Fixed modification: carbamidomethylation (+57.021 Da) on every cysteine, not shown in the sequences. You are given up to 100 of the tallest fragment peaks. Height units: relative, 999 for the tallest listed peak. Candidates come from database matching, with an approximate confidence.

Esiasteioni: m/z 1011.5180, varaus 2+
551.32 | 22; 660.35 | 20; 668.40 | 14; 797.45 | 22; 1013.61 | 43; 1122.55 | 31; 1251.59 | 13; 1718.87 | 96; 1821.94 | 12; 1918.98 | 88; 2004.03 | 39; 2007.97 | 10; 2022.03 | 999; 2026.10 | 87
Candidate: EALLSDETYNIIWGNRK
How sure: uncertain
Lower-ranked matches: none
Measured neutral mass: 2021.021 Da
Fragment assignments: precursor (2022.03), y5 (660.35), y15 (1821.94)

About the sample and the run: Sample origin: Mus musculus. Brain tissue sonicated in urea/SDS lysis buffer, lipid and nucleic acid removal, pre-clearing, enrichment of azide-labelled proteins on DBCO agarose beads, digestion, desalting; nanoElute C18 25 cm, 32 min gradient, timsTOF Pro DDA-PASEF. Conditions of this sample: extract: BONCAT-labelled protein enrichment (DBCO beads). The proteins had been digested by trypsin. Spectrometer: timsTOF Pro.